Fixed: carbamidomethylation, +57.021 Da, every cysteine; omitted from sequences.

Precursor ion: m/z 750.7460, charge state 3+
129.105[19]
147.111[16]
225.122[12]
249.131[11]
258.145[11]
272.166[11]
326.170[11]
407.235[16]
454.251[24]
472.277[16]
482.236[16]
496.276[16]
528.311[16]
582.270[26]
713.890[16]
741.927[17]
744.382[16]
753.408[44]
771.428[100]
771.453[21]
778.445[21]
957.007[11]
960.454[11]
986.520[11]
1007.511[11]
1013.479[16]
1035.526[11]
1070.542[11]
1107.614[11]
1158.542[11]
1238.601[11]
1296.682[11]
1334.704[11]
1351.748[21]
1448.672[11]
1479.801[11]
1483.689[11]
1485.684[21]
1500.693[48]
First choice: (pyro)-QLLDEIEKGTQLKPTTPVEK [90%]
PTMs: cyclisation to pyroglutamate on the N-terminus
Chemical formula: C100H168N24O34
Monoisotopic mass: 2249.2155 Da
Mass error: +0.3 ppm
Matched intensity: 43%
Backbone bonds with an ion: 7 of 19
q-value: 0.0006
Protein's organism: Fasciola hepatica
Neutral mass: 2249.216 Da
Stretches of unproven order: Q1-L2, D4-E5, E7-K13, P14-T16, P17-E19
Identified fragments:
- y1, 147.111
- b2, 225.122
- y2-18, 258.145
- PVE internal, 326.170
- y4, 472.277
- PTTPV internal, 496.276
- b5, 582.270
- y7-18, 753.408
- y7, 771.428
- y14^2, 778.445
- y17^2, 957.007
- b12-17, 1334.704
- b13, 1479.801

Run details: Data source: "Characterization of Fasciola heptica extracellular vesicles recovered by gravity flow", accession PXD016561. The sample was taken from Fasciola hepatica. Extracellular vesicles from 5 h adult worm excretory-secretory culture, concentrated by gravity flow dialysis (1000 kDa) and 0.2 µm filtered; in-solution trypsin digestion, C18 stage tip, nanoLC-ESI-MS/MS on Orbitrap Fusion, Mascot/Scaffold search. Experimental condition: material: extracellular vesicles from excretory-secretory products; time: adult stage, 5 h culture; extract: gravity flow dialysis isolation. Proteins were proteolysed with trypsin.